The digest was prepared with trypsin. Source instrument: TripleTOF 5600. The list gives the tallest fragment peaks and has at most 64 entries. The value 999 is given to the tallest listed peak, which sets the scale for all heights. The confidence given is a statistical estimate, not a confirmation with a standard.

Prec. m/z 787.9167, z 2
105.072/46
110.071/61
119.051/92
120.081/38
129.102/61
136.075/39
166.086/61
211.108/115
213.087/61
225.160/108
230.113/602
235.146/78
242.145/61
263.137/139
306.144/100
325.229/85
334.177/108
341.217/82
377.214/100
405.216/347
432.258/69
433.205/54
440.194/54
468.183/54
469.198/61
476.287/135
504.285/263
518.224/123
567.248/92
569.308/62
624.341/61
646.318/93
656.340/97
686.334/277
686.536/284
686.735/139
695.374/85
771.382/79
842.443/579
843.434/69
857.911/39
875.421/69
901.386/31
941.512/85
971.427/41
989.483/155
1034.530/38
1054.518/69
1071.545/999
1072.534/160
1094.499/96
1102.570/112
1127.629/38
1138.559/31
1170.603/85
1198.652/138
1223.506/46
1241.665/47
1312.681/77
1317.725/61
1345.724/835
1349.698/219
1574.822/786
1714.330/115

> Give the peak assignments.
F immonium (120.081) | Y immonium (136.075) | y2-NH3 (213.087) | y2 (230.113) | a2 (235.146) | b2 (263.137) | int YAA (306.144) | b3 (334.177) | b4 (405.216) | a5 (476.287) | b5 (504.285) | int PSDAF (518.224) | int PVKPSD (624.341) | y8 (875.421) | y10-NH3 (1054.518) | y10 (1071.545) | b11 (1127.629) | y11 (1170.603) | b12 (1198.652) | y12 (1241.665) | y13 (1312.681) | a13 (1317.725) | b13 (1345.724) | parent (1574.822)

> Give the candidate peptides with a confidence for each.
1. VYAAVPVKPSDAFPN, probability 0.99

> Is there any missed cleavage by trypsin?
No missed sites.